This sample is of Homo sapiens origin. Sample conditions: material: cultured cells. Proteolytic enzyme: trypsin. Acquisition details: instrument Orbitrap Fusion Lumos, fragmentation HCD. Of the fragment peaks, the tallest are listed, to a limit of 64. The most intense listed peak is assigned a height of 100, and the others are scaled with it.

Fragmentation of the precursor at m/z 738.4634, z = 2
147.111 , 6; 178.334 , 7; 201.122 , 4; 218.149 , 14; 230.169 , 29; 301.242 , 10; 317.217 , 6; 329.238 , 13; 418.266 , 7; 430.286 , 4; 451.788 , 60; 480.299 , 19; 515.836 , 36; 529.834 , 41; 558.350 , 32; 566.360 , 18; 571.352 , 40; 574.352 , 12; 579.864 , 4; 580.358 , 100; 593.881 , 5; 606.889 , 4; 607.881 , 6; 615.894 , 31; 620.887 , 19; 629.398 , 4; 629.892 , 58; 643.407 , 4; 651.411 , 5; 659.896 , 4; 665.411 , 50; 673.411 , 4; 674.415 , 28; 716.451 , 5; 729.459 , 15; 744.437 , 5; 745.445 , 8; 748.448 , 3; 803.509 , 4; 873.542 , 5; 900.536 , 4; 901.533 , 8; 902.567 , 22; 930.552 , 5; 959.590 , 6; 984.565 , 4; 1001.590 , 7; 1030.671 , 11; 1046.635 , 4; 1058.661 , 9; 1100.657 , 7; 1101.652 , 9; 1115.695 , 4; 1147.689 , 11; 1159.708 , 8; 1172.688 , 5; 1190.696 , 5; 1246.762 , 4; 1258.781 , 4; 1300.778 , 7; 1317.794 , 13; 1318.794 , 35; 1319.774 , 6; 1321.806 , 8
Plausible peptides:
#1 VTK[TMT6plex]DGVTVAK[TMT6plex] (35%)
Annotated peaks: 803.509 y6+ | 201.122 b2+ +VT | 673.411 b4+ +K[TMT6plex]D | 930.552 b7+ +GVT | 1100.657 b9+ +VA | 430.286 y2-NH3+ | 900.536 y7-H2O+ | 901.533 y7-NH3+ | 1258.781 y8-NH3+ | 629.398 y8-H2O++ | 629.892 y8-NH3++ | 729.459 precursor-H2O++ | 230.169 tag ion | 1101.652 b9+ M+1